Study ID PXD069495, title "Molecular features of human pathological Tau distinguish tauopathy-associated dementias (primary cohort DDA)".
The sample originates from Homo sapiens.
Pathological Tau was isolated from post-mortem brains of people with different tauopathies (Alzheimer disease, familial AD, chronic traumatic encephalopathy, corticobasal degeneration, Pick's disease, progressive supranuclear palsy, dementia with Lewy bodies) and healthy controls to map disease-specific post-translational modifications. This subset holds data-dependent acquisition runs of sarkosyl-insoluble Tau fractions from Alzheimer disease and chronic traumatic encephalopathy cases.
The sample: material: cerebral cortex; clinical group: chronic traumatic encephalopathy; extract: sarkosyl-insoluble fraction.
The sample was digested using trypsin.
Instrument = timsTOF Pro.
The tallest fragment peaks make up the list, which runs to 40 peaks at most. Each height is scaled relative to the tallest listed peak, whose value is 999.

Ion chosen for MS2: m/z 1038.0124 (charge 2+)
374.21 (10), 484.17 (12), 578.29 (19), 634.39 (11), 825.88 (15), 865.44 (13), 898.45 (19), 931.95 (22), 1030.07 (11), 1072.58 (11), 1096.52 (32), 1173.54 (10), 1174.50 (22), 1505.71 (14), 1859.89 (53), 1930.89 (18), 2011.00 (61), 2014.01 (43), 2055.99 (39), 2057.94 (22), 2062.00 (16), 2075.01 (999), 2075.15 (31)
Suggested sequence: SKPYLTVDQM[Oxidation]M[Oxidation]DFINLK
Reliability: 60%
Measured neutral mass: 2074.010 Da
Peak annotations:
374.21 10 none
484.17 12 none
578.29 19 none
634.39 11 y5
825.88 15 none
865.44 13 none
898.45 19 none
931.95 22 none
1030.07 11 none
1072.58 11 none
1096.52 32 none
1173.54 10 none
1174.50 22 none
1505.71 14 none
1859.89 53 y15
1930.89 18 none
2011.00 61 none
2014.01 43 none
2055.99 39 none
2057.94 22 none
2062.00 16 none
2075.01 999 precursor
2075.15 31 none